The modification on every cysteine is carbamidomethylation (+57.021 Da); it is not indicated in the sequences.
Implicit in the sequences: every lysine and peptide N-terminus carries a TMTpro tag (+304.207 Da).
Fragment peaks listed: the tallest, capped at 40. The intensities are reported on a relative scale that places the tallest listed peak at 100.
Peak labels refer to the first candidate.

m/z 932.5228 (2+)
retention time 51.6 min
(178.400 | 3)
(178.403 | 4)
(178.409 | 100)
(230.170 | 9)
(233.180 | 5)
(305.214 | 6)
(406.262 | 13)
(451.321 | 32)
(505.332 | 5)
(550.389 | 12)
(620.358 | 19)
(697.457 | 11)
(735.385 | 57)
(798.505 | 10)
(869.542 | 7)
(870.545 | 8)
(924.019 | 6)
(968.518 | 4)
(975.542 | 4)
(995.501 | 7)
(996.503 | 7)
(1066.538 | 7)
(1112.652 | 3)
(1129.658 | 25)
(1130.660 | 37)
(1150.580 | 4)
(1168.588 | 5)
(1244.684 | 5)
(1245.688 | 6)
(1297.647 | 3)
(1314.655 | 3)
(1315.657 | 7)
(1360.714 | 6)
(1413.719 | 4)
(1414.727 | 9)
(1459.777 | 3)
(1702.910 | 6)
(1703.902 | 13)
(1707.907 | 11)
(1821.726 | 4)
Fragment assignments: 305.214 is tag ion; 406.262 is b1; 451.321 is y1; 505.332 is b2; 550.389 is y2; 620.358 is b3; 697.457 is y3; 735.385 is b4; 798.505 is y4; 869.542 is y5; 995.501 is b6; 996.503 is b6 iso1; 1066.538 is b7; 1129.658 is y7; 1244.684 is y8; 1245.688 is y8 iso1; 1314.655 is b9; 1413.719 is b10
Sequence: TVDDPYATFVK [confident, 99%]
Molecular formula: C74[13C]14H136N14[15N]4O25
Calculated monoisotopic mass: 1863.0275 Da
Explained intensity: 48%
Bonds covered: 9 of 10
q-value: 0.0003
Precursor neutral mass: 1863.031 Da
Specificity: one end was not made by the enzyme
Order not shown by the fragments: P5-Y6

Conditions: The material is from Homo sapiens. Sample details: strain: HCT116; material: cell lysate; extract: soluble fraction after 48-58 °C heat gradient; multiplexed treatments: water control, O-acetyl-ADP-ribose, ADP-ribose, nicotinamide, NAD, AMP (1 mM each). Proteins were proteolysed with trypsin. MS/MS on Orbitrap Fusion Lumos, fragmentation by HCD.